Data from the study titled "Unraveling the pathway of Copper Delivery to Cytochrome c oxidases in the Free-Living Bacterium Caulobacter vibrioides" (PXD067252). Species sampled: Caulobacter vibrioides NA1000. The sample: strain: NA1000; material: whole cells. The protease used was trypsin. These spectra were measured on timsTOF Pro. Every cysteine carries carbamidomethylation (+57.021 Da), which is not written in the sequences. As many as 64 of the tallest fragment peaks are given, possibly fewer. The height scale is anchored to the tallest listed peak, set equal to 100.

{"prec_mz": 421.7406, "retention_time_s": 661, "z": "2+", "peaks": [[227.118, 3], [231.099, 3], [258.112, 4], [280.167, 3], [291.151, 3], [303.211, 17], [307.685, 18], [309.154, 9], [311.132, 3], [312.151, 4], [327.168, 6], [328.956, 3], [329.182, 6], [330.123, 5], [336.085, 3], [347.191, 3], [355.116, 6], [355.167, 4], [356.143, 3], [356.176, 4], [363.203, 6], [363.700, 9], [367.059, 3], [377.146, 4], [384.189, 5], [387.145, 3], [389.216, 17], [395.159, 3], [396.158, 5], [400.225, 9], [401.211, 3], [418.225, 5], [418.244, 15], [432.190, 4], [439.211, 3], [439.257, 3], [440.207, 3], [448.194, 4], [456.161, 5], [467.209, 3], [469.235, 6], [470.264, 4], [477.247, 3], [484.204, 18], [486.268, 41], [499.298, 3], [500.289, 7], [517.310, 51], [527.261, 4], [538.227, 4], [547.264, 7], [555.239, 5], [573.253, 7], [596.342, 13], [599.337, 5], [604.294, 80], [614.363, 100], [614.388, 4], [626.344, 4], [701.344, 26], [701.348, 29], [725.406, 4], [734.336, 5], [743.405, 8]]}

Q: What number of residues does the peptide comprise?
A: A total of 7 residues.

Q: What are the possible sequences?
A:
#1 VEPVDRK (98%)

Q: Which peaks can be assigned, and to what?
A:
614.363 y5
517.310 y4
307.685 y5 2+
303.211 y2
418.244 y3
743.405 y6
363.203 y6-H2O 2+
401.211 y3-NH3
499.298 y4-H2O

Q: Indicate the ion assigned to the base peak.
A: The identity of the m/z 614.363 peak is y5: the last 5 residues (PVDRK), charge 1+.